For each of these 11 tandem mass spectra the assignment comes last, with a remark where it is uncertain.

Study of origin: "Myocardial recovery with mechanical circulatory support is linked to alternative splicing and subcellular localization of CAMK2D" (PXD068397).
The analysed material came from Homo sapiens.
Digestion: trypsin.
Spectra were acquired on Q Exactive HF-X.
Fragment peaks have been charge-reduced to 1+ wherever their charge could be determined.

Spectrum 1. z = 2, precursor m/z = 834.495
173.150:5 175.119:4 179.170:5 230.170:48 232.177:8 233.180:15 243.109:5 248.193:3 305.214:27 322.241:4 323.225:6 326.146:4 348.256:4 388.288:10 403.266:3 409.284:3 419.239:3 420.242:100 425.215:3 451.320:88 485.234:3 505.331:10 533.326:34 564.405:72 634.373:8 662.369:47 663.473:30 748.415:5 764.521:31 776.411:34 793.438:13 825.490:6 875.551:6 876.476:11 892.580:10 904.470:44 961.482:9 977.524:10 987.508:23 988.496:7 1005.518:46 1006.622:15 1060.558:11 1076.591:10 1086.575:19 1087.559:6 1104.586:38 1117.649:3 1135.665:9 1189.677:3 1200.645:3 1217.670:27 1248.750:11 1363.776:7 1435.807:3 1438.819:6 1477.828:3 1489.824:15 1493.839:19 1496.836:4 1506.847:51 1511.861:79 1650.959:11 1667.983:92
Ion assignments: 243.109 -> NQ internal; 305.214 -> whole tag; 420.242 -> b1; 451.320 -> y1; 485.234 -> IENQ internal; 505.331 -> a2; 533.326 -> b2; 564.405 -> y2; 634.373 -> a3; 662.369 -> b3; 663.473 -> y3; 748.415 -> a4; 764.521 -> y4; 776.411 -> b4; 825.490 -> prec-H2O++; 875.551 -> y5-NH3; 876.476 -> a5; 892.580 -> y5; 904.470 -> b5; 977.524 -> a6; 987.508 -> b6-H2O; 988.496 -> b6-NH3; 1005.518 -> b6; 1006.622 -> y6; 1076.591 -> a7; 1086.575 -> b7-H2O; 1087.559 -> b7-NH3; 1104.586 -> b7; 1117.649 -> y7-H2O; 1135.665 -> y7; 1189.677 -> a8; 1200.645 -> b8-NH3; 1217.670 -> b8; 1248.750 -> y8; 1667.983 -> prec
Leading candidate: [TMTpro]-DIENQTVLK[TMTpro] (99%)
Organism: Homo sapiens

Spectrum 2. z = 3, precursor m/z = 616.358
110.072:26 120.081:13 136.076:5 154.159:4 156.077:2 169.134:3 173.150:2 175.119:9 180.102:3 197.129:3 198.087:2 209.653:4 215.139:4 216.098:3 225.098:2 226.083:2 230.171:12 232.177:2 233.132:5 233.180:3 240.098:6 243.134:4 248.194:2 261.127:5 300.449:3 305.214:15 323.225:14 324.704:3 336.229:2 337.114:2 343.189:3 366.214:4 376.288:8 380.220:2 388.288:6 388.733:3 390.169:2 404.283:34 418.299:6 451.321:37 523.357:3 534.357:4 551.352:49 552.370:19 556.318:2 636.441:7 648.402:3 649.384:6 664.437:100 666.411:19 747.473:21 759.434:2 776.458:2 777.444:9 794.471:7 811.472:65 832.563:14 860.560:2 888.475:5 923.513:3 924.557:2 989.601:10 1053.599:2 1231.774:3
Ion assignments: 136.076 -> imm(Y); 305.214 -> whole tag; 418.299 -> b1; 451.321 -> y1; 664.437 -> y3; 860.560 -> y5-CH4SO; 923.513 -> b5; 924.557 -> y5
Leading candidate: [TMTpro]-LQDVYM[Oxidation]LNVK[TMTpro] (80%)

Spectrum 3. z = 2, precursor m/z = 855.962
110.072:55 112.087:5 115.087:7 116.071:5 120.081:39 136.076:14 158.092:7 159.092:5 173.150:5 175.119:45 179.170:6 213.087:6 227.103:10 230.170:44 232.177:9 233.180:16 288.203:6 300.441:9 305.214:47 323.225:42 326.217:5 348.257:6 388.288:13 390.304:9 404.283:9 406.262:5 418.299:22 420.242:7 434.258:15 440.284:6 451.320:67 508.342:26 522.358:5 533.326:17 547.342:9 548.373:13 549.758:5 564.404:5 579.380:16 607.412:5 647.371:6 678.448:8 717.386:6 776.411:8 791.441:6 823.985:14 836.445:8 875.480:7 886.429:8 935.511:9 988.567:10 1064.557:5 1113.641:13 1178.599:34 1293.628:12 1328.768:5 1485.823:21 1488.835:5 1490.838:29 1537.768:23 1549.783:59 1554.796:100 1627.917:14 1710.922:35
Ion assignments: 112.087 -> imm(R-NH3); 120.081 -> imm(F); 158.092 -> y1-NH3; 175.119 -> y1; 305.214 -> whole tag; 390.304 -> a1; 418.299 -> b1; 533.326 -> b2; 647.371 -> b3; 776.411 -> b4; 836.445 -> y7; 875.480 -> b5; 935.511 -> y8; 988.567 -> b6; 1064.557 -> y9; 1178.599 -> y10; 1293.628 -> y11; 1710.922 -> prec
Leading candidate: [TMTpro]-IDNEVLMAAFQR (99%)
Organism: Homo sapiens

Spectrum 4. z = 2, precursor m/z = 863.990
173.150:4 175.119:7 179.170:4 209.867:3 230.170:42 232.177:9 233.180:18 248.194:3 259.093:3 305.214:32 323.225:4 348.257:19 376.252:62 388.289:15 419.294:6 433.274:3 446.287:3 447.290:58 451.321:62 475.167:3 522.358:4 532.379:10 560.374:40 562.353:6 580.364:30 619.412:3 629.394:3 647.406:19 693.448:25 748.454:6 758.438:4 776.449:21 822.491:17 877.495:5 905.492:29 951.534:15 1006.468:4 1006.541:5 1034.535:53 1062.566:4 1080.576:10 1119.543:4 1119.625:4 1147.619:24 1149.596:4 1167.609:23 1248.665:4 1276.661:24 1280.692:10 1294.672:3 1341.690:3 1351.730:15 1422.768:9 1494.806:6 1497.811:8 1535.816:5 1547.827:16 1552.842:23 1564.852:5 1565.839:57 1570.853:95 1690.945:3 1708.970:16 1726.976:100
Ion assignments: 259.093 -> EE internal; 305.214 -> whole tag; 348.257 -> a1; 376.252 -> b1; 419.294 -> a2; 447.290 -> b2; 451.321 -> y1; 475.167 -> SEEE internal; 532.379 -> a3; 560.374 -> b3; 562.353 -> y2-H2O; 580.364 -> y2; 619.412 -> a4; 629.394 -> b4-H2O; 647.406 -> b4; 693.448 -> y3; 748.454 -> a5; 758.438 -> b5-H2O; 776.449 -> b5; 822.491 -> y4; 877.495 -> a6; 905.492 -> b6; 951.534 -> y5; 1006.541 -> a7; 1034.535 -> b7; 1062.566 -> y6-H2O; 1080.576 -> y6; 1119.625 -> a8; 1147.619 -> b8; 1149.596 -> y7-H2O; 1167.609 -> y7; 1248.665 -> a9; 1276.661 -> b9; 1280.692 -> y8; 1351.730 -> y9; 1726.976 -> prec
Leading candidate: [TMTpro]-AALSEEELEK[TMTpro] (99%)
Organism: Homo sapiens

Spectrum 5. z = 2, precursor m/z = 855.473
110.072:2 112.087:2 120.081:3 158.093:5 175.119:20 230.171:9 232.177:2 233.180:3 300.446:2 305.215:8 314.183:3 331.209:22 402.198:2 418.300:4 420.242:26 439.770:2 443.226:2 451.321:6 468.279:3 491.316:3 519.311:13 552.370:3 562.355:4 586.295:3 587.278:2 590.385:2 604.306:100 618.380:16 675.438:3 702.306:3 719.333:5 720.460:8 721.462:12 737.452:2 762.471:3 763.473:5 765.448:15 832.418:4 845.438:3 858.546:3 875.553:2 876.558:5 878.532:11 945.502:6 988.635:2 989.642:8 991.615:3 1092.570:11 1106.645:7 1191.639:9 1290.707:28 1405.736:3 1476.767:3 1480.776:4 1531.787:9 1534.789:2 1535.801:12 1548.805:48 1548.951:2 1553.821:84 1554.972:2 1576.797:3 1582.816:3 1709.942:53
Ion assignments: 112.087 -> imm(R-NH3); 120.081 -> imm(F); 158.093 -> y1-NH3; 175.119 -> y1; 305.215 -> whole tag; 314.183 -> y3-NH3; 331.209 -> y3; 420.242 -> b1; 443.226 -> y4-NH3; 491.316 -> a2; 519.311 -> b2; 586.295 -> y6-H2O; 587.278 -> y6-NH3; 590.385 -> a3; 604.306 -> y6; 618.380 -> b3; 702.306 -> y7-NH3; 719.333 -> y7; 737.452 -> a4; 765.448 -> b4; 832.418 -> y8; 878.532 -> b5; 945.502 -> y9; 991.615 -> b6; 1092.570 -> y10; 1106.645 -> b7; 1191.639 -> y11; 1290.707 -> y12; 1709.942 -> prec
Leading candidate: [TMTpro]-DVVFLLDGSEGVR (99%)
Organism: Homo sapiens

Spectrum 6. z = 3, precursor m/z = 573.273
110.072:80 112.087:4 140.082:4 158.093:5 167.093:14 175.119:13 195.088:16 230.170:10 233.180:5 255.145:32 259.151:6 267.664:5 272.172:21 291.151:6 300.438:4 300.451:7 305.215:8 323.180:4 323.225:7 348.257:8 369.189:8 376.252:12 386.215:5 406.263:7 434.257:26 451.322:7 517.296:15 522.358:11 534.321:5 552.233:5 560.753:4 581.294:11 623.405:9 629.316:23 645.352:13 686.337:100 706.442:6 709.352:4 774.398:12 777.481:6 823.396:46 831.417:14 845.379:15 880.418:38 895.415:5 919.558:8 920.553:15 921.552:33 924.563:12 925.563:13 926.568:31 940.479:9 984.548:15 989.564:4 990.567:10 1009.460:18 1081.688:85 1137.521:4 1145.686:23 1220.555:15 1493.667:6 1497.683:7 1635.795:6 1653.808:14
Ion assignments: 110.072 -> imm(H); 112.087 -> imm(R-NH3); 158.093 -> y1-NH3; 167.093 -> GH-CO internal; 175.119 -> y1; 195.088 -> GH internal; 255.145 -> y2-NH3; 272.172 -> y2; 305.215 -> whole tag; 369.189 -> y3-NH3; 386.215 -> y3; 406.263 -> a1; 434.257 -> b1; 517.296 -> b2-CH4SO; 560.753 -> y10-NH3++; 581.294 -> b2; 629.316 -> y5; 645.352 -> b3-CH4SO; 686.337 -> y6; 709.352 -> b3; 774.398 -> b4-CH4SO; 823.396 -> y7; 831.417 -> b5-CH4SO; 880.418 -> y8; 895.415 -> b5; 1009.460 -> y9; 1137.521 -> y10; 1220.555 -> y11-CH4SO
Leading candidate: [TMTpro]-EM[Oxidation]QEGHGGWNPR (99%)
Organism: Homo sapiens

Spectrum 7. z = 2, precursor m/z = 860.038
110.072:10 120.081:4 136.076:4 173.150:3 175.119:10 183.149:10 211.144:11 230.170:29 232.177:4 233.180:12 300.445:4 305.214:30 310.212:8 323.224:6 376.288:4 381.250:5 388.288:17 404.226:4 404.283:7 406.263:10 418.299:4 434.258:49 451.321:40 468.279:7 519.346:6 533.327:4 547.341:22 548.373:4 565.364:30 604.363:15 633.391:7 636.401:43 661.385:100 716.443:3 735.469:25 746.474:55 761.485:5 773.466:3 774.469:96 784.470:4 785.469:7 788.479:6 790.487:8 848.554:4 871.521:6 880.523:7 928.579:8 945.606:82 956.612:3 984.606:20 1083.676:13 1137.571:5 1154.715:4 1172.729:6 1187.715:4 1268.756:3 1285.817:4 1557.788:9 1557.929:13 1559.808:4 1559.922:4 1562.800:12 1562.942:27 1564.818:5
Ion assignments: 183.149 -> IP-CO internal; 211.144 -> IP internal; 305.214 -> whole tag; 310.212 -> PIV internal; 381.250 -> GIPI internal; 406.263 -> a1; 434.258 -> b1; 451.321 -> y1; 519.346 -> a2; 547.341 -> b2; 565.364 -> y2; 604.363 -> b3; 633.391 -> a4; 636.401 -> y3; 661.385 -> b4; 735.469 -> y4; 746.474 -> a5; 774.469 -> b5; 848.554 -> y5; 871.521 -> b6; 928.579 -> y6-NH3; 945.606 -> y6; 956.612 -> a7; 984.606 -> b7; 1083.676 -> b8; 1154.715 -> b9; 1172.729 -> y9; 1268.756 -> b10; 1285.817 -> y10
Leading candidate: [TMTpro]-ELGGIPIVANK[TMTpro] (99%)
Organism: Homo sapiens

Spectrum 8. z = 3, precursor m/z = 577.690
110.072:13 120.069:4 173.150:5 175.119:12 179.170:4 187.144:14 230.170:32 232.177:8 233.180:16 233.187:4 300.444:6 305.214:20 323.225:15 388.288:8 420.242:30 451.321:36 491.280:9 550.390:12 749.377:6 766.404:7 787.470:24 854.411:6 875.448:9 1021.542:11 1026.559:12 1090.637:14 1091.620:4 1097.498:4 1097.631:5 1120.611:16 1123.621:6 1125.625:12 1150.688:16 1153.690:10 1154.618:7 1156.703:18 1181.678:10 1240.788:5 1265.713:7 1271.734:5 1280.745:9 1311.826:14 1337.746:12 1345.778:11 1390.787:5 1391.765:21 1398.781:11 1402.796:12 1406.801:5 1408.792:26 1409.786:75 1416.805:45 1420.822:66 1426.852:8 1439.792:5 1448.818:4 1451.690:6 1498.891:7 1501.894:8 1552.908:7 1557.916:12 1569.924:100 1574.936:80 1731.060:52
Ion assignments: 305.214 -> whole tag; 420.242 -> b1; 451.321 -> y1; 491.280 -> b2; 550.390 -> y2; 749.377 -> b5; 1153.690 -> a6; 1181.678 -> b6; 1240.788 -> y6; 1280.745 -> b7; 1311.826 -> y7; 1731.060 -> prec
Leading candidate: [TMTpro]-DASGNK[TMTpro]VK[TMTpro] (90%)
Organism: Homo sapiens

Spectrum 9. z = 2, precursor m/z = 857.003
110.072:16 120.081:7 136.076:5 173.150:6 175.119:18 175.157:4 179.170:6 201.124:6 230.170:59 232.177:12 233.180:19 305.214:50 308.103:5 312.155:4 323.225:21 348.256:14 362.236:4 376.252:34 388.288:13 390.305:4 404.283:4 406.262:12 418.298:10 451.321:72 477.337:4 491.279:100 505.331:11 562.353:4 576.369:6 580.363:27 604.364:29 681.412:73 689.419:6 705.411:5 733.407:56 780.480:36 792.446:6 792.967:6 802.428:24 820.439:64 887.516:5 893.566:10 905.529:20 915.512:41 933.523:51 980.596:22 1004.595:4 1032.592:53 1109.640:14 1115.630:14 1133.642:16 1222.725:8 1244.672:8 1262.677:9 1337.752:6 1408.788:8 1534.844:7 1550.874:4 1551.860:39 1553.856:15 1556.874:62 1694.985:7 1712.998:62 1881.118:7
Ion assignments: 201.124 -> SL internal; 305.214 -> whole tag; 348.256 -> a1; 376.252 -> b1; 451.321 -> y1; 491.279 -> b2; 562.353 -> y2-H2O; 576.369 -> a3; 580.363 -> y2; 604.364 -> b3; 681.412 -> y3; 705.411 -> a4; 733.407 -> b4; 780.480 -> y4; 792.446 -> a5; 802.428 -> b5-H2O; 820.439 -> b5; 893.566 -> y5; 905.529 -> a6; 915.512 -> b6-H2O; 933.523 -> b6; 980.596 -> y6; 1004.595 -> a7; 1032.592 -> b7; 1109.640 -> y7; 1115.630 -> b8-H2O; 1133.642 -> b8; 1222.725 -> y8; 1244.672 -> b9-H2O; 1262.677 -> b9; 1337.752 -> y9; 1712.998 -> prec
Leading candidate: [TMTpro]-ADIESLVTEK[TMTpro] (99%)
Organism: Homo sapiens

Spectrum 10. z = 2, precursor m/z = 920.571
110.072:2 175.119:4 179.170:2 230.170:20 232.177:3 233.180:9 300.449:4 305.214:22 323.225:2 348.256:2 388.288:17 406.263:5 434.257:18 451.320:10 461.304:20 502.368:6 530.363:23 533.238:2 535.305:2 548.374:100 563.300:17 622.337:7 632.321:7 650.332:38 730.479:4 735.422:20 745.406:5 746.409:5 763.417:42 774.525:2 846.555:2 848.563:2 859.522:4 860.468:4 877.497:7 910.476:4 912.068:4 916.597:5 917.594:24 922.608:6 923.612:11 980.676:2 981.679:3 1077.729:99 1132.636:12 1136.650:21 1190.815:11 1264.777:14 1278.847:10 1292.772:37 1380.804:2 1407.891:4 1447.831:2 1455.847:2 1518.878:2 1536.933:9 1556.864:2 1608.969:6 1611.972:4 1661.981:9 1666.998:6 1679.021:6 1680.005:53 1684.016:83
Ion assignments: 305.214 -> whole tag; 406.263 -> a1; 434.257 -> b1; 451.320 -> y1; 530.363 -> y2-H2O; 535.305 -> a2; 548.374 -> y2; 563.300 -> b2; 622.337 -> a3; 632.321 -> b3-H2O; 650.332 -> b3; 730.479 -> SLPK[TMTpro] internal; 735.422 -> a4; 745.406 -> b4-H2O; 763.417 -> b4; 860.468 -> b5; 912.068 -> prec-NH3++; 980.676 -> y3; 1077.729 -> y4; 1190.815 -> y5; 1264.777 -> a6; 1292.772 -> b6
Leading candidate: [TMTpro]-EESLPK[TMTpro]PK[TMTpro] (99%)
Organism: Homo sapiens

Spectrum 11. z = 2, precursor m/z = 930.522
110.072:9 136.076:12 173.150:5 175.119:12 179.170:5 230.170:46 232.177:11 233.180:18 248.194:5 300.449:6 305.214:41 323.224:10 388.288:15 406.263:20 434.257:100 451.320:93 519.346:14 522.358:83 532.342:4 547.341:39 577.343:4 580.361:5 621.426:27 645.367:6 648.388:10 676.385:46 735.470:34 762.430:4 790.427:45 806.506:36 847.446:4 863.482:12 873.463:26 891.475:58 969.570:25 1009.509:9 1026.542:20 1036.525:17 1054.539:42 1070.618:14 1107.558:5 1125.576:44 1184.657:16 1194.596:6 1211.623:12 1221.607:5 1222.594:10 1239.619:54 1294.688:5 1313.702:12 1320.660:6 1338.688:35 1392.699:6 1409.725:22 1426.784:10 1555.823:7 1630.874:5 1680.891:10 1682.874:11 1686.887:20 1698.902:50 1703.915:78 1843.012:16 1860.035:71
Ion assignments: 136.076 -> imm(Y); 305.214 -> whole tag; 406.263 -> a1; 434.257 -> b1; 451.320 -> y1; 519.346 -> a2; 522.358 -> y2; 547.341 -> b2; 621.426 -> y3; 648.388 -> a3; 676.385 -> b3; 735.470 -> y4; 762.430 -> a4; 790.427 -> b4; 806.506 -> y5; 863.482 -> a5; 873.463 -> b5-H2O; 891.475 -> b5; 969.570 -> y6; 1026.542 -> a6; 1036.525 -> b6-H2O; 1054.539 -> b6; 1070.618 -> y7; 1107.558 -> b7-H2O; 1125.576 -> b7; 1184.657 -> y8; 1211.623 -> a8; 1221.607 -> b8-H2O; 1222.594 -> b8-NH3; 1239.619 -> b8; 1313.702 -> y9; 1338.688 -> b9; 1392.699 -> b10-NH3; 1409.725 -> b10; 1426.784 -> y10; 1860.035 -> prec
Leading candidate: [TMTpro]-EIENTYANVAK[TMTpro] (99%)
Organism: Homo sapiens